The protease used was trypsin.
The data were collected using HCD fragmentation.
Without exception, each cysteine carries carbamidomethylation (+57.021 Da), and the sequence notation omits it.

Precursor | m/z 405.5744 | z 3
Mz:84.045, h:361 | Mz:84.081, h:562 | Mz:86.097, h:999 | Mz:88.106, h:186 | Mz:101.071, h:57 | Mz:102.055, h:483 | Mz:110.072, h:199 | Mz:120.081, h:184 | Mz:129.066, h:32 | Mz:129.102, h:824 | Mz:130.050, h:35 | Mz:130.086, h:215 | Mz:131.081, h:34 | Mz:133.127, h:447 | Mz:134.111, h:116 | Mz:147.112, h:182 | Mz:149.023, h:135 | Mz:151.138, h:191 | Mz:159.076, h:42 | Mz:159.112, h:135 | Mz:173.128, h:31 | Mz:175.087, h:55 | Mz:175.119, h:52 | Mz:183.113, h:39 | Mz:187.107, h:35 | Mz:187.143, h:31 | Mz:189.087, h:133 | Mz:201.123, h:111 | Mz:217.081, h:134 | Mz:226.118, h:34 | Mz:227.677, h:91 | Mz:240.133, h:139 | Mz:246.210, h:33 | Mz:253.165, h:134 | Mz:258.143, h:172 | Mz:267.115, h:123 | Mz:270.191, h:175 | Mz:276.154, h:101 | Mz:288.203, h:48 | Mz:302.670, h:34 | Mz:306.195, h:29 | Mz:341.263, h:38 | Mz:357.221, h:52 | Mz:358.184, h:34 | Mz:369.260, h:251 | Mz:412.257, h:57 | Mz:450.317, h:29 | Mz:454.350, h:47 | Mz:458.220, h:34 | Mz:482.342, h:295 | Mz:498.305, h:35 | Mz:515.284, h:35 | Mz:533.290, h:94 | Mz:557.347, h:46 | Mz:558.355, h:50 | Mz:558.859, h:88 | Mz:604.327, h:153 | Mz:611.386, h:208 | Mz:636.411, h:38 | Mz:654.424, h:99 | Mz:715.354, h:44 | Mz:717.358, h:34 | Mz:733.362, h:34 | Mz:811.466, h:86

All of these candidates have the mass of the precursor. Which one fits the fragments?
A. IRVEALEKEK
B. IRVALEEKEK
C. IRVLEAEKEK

C - IRVLEAEKEK. Matched fragment ions of the b and y series: 7 for A, 6 for B and 12 for C.

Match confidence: very high, 99%
Peak annotations:
mz,ion
147.112,y_1
276.154,y_2
533.290,y_4
604.327,y_5
302.670,y_5^2
733.362,y_6
270.191,b_2
369.260,b_3
482.342,b_4
611.386,b_5
306.195,b_5^2
811.466,b_7
129.102,y_1-18
130.086,y_1-17
258.143,y_2-18
515.284,y_4-18
715.354,y_6-18
358.184,y_6-18^2
253.165,b_2-17
341.263,a_3
454.350,a_4
458.220,internal EAEK
84.045,imm(E-18)
84.081,imm(K-17)
86.097,imm(L/I)
102.055,imm(E)